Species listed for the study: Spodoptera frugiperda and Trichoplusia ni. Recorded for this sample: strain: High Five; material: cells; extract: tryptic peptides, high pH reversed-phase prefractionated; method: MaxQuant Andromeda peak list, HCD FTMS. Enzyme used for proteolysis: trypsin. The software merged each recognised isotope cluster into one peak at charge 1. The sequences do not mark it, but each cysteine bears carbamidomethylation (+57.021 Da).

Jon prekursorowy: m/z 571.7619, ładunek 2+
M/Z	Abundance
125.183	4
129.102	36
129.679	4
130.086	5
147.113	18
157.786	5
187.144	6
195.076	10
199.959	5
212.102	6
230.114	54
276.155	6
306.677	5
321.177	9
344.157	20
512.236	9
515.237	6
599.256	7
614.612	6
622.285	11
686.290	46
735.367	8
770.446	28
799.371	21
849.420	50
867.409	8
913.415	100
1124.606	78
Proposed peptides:
1) TQNLSMM[Oxidation]SSK [weak]
2) TQNLSM[Oxidation]MSSK [very weak]
These differ only in where the modification sits.
Neutral mass: 1141.509 Da
Fragment matches, assuming the first:
mz,ion
913.415,y8
230.114,b2
849.420,y8-CH4SO
686.290,y6
129.102,y1-H2O
799.371,y7
344.157,b3
147.113,y1
622.285,y6-CH4SO
512.236,y9-H2O²⁺
321.177,y3
735.367,y7-CH4SO
599.256,y5
212.102,b2-H2O
130.086,y1-NH3